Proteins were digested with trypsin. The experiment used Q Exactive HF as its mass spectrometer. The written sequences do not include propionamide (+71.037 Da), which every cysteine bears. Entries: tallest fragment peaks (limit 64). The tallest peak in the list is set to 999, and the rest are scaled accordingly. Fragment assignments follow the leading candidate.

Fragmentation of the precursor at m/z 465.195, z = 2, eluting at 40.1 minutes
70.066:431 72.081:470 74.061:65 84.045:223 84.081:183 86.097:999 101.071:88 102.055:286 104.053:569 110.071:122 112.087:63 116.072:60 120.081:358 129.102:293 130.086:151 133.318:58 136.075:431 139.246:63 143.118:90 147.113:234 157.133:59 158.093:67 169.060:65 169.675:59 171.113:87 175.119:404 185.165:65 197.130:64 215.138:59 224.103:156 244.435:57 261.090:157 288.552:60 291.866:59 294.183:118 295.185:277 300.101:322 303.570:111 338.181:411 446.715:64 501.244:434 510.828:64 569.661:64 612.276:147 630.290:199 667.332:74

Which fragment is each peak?
175.119 [y1], 338.181 [y2], 501.244 [y3], 630.290 [y4], 169.060 [b2], 300.101 [b3], 158.093 [y1-NH3], 612.276 [y4-H2O], 84.045 [a1], 101.071 [Q immonium], 102.055 [E immonium], 104.053 [M immonium], 112.087 [R-NH3 immonium], 136.075 [Y immonium]

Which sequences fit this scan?
(pyro)-QGMEYYR
Assignment confidence: very high, 99%
Also possible: none found

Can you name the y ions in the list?
y1, y2, y3 and y4.

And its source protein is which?
Acylamino-acid-releasing enzyme (APEH, P80227), residues 680 to 686.

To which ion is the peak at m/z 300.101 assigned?
Identity of m/z 300.101: b3 - the first 3 residues (QGM), charge 1+.